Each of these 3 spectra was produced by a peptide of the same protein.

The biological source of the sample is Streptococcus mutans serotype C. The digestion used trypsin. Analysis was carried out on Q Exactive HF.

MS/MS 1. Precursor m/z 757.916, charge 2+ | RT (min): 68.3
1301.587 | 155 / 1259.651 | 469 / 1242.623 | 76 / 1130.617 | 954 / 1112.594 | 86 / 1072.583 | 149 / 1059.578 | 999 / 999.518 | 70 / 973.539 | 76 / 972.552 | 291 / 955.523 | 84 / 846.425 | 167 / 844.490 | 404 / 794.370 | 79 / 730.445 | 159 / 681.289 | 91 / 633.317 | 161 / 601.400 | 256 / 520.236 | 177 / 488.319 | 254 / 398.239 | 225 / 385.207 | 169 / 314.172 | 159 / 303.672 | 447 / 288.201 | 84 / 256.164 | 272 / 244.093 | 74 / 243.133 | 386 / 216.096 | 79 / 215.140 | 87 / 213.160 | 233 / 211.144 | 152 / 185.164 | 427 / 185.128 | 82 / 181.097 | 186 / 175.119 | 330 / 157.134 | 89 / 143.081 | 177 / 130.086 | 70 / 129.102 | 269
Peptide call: AALEASQNELSLIR
Match confidence: 0.99
Could also be: none
Marked peaks: b2 = 143.081; int. AL-CO = 157.134; y1 = 175.119; int. AL = 185.128; int. LE-CO = 215.140; int. SQ = 216.096; int. LE = 243.133; int. NE = 244.093; b3 = 256.164; y2 = 288.201; int. ALE = 314.172; b4 = 385.207; y4 = 488.319; y5 = 601.400; y6 = 730.445; y7 = 844.490; y8-NH3 = 955.523; y8 = 972.552; y9 = 1059.578; y10-H2O = 1112.594; y10 = 1130.617; y11-NH3 = 1242.623; y11 = 1259.651

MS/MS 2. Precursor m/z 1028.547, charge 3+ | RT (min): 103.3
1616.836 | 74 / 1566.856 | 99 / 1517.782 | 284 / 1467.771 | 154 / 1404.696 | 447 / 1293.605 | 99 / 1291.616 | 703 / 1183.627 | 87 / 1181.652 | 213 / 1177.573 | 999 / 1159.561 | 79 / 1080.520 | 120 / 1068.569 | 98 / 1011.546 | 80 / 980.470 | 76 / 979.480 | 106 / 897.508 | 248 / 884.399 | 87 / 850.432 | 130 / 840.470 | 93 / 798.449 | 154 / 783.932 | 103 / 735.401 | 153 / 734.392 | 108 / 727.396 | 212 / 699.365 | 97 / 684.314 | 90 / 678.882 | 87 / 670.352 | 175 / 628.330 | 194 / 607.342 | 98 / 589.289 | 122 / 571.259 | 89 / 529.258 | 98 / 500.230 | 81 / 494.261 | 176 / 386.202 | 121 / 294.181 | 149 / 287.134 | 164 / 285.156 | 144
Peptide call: VKN(+0.98)GDIVAVNGITGQVIINPTEDQIAEFK
Match confidence: 0.90
Could also be: none
Marked peaks: int. AVN = 285.156; int. TGQ = 287.134; y2 = 294.181; int. NGIT = 386.202; y4 = 494.261; y10^2 = 589.289; y5 = 607.342; b6 = 628.330; b7 = 727.396; b15^2 = 734.392; y6 = 735.401; b16^2 = 783.932; b17^2 = 840.470; y7 = 850.432; b9 = 897.508; y8 = 979.480; b10 = 1011.546; b11 = 1068.569; y9 = 1080.520; y10-H2O = 1159.561; y10 = 1177.573; b12 = 1181.652; y11 = 1291.616; y12 = 1404.696; b15 = 1467.771; y13 = 1517.782; b16 = 1566.856; y14 = 1616.836

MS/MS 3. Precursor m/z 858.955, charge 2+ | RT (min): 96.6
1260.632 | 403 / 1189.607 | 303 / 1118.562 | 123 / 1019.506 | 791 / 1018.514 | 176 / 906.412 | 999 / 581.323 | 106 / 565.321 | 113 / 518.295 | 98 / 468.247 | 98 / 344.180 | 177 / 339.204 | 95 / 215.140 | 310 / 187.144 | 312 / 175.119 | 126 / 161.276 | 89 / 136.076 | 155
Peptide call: TLEIAAVLGTN(+0.98)DITER
Match confidence: 0.90
Could also be: none
Marked peaks: y1 = 175.119; a2 = 187.144; b2 = 215.140; b3 = 344.180; y4 = 518.295; b6-H2O = 581.323; y8 = 906.412; y9 = 1019.506; y10 = 1118.562; y11 = 1189.607; y12 = 1260.632

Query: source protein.
Phosphoenolpyruvate-protein phosphotransferase (ptsI, P45595).

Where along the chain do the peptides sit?
AALEASQNELSLIR (46-59), TLEIAAVLGTNDITER (198-213), VKNGDIVAVNGITGQVIINPTEDQIAEFK (214-242).

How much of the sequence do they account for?
59/577 residues (10%).